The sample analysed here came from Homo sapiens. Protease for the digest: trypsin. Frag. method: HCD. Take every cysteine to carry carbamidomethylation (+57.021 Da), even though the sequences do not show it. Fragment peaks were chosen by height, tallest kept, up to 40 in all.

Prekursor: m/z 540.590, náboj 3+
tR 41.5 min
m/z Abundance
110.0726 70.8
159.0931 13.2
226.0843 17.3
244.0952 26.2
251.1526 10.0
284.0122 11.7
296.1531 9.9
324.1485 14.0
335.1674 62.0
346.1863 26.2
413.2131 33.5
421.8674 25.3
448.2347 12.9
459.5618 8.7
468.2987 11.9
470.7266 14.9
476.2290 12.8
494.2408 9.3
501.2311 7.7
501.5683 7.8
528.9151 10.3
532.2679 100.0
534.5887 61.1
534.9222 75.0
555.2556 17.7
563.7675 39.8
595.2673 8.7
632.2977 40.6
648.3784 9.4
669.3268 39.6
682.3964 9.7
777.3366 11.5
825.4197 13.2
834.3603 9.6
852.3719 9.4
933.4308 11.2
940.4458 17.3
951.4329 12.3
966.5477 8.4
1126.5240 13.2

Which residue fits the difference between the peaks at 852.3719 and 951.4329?
Gap of 99.0610 observed, consistent with residue mass 99.0684 for valine (V).

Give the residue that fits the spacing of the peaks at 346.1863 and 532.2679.
Subtraction gives 186.0816, which matches the residue mass of tryptophan (W) (186.0793).

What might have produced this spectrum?
ENLHWDGVHWNGR
Confidence: very strong

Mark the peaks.
110.07 = imm. H; 159.09 = imm. W; 226.08 = b2-H2O; 244.10 = b2; 251.15 = LH internal; 296.15 = HW-CO internal; 324.15 = HW internal; 335.17 = y5^2; 346.19 = y3; 413.21 = y7^2; 421.87 = y10^3; 459.56 = y11^3; 470.73 = y8^2; 476.23 = b8^2; 494.24 = b4; 532.27 = y4; 534.59 = prec-H2O^3; 534.92 = prec-H2O^3 iso1; 555.26 = y9-NH3^2; 563.77 = y9^2; 632.30 = y10^2; 669.33 = y5; 777.34 = b6-H2O; 825.42 = y7; 834.36 = b7-H2O; 852.37 = b7; 933.43 = b8-H2O; 940.45 = y8; 951.43 = b8; 1126.52 = y9